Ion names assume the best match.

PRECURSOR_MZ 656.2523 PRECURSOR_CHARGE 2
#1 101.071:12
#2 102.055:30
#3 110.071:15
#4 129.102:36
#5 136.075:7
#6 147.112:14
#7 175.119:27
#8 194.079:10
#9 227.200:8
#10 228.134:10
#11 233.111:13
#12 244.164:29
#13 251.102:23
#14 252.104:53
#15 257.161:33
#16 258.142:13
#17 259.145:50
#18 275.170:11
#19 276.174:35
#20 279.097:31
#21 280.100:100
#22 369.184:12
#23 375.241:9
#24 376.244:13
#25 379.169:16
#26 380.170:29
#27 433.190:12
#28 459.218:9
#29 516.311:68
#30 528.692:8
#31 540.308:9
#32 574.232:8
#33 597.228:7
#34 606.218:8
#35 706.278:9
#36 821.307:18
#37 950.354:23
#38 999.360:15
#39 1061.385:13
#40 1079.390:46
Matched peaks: 233.111: y2 | 606.218: y5 | 459.218: b5 | 706.278: b7 | 821.307: b8 | 950.354: b9 | 1079.390: b10 | 1061.385: b10-H2O | 102.055: Imm-E
Peptide call: KGTGDC[+57.0215]SDEEVD
Probability correct: 85%
Monoisotopic mass: 1310.4932 Da
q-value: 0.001
Organism: Rattus norvegicus
Measured neutral mass: 1310.490 Da
Residues the ladder does not order: K1-D5, C6-S7, V11-D12

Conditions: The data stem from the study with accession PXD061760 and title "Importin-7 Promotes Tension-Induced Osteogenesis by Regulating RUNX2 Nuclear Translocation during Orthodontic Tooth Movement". Sample source (organism): Rattus norvegicus. Recorded for this sample: material: bone marrow mesenchymal stem cells (lysate); pull-down: anti-IPO7 antibody; extract: immunoprecipitate. Enzymatic digestion was performed using trypsin. The spectra were recorded on Q Exactive. Processing: isotope clusters collapsed and converted to charge 1; other peaks left as measured.